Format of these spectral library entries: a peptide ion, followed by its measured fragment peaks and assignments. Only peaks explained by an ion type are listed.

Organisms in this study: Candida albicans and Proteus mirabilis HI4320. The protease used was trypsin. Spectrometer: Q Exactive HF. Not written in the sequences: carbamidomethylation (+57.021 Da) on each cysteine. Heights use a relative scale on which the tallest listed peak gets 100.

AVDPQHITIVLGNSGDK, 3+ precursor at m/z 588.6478
[129.103, 32] [y(1)-H2O]
[130.087, 15] [y(1)-NH3]
[143.118, 100] [a(2)]
[147.113, 21] [y(1)]
[171.113, 35] [b(2)]
[319.160, 14] [y(3)]
[363.176, 18] [internal PQH]
[406.196, 23] [y(4)]
[478.206, 12] [internal DPQH]
[520.236, 12] [y(5)]
[577.255, 53] [y(6)]
[690.342, 42] [y(7)]
[789.405, 18] [y(8)]
[1003.541, 19] [y(10)]
Match confidence: confident

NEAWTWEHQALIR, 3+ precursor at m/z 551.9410
[159.092, 100] [imm(W)]
[175.119, 51] [y(1)]
[216.099, 38] [a(2)]
[226.082, 21] [b(2)-H2O]
[244.092, 32] [b(2)]
[472.323, 27] [y(4)]
[600.380, 43] [y(5)]
[737.441, 54] [y(6)]
[866.480, 38] [y(7)]
[1052.557, 22] [y(8)]
Match confidence: confident

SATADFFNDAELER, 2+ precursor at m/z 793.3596
[120.081, 100] [imm(F)]
[131.082, 43] [a(2)]
[159.077, 38] [b(2)]
[173.093, 26] [internal AT]
[175.119, 89] [y(1)]
[242.114, 58] [b(3)-H2O]
[260.123, 23] [b(3)]
[270.110, 21] [internal TAD-H2O]
[288.121, 46] [internal TAD]
[428.178, 17] [b(5)-H2O]
[617.333, 75] [y(5)]
[846.393, 74] [y(7)]
[993.462, 52] [y(8)]
[1140.540, 30] [y(9)]
[1255.553, 46] [y(10)]
[1326.609, 29] [y(11)]
Match confidence: confident

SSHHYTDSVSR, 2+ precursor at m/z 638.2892
[158.092, 11] [y(1)-NH3]
[175.119, 32] [y(1)]
[225.098, 6] [internal SH]
[245.124, 13] [y(2)-NH3]
[247.130, 11] [internal HH-CO]
[273.135, 18] [y(5)-H2O++]
[275.126, 17] [internal HH]
[294.120, 29] [b(3)-H2O]
[301.130, 18] [internal HY]
[312.130, 46] [b(3)]
[421.194, 23] [a(4)]
[448.252, 66] [y(4)]
[449.185, 15] [b(4)]
[482.728, 6] [y(8)++]
[517.205, 6] [internal HYTD]
[563.279, 11] [y(5)]
[646.312, 6] [y(6)-H2O]
[664.326, 46] [y(6)]
[809.379, 10] [y(7)-H2O]
[810.365, 6] [y(7)-NH3]
[827.390, 100] [y(7)]
[947.425, 6] [y(8)-NH3]
[964.449, 56] [y(8)]
Match confidence: confident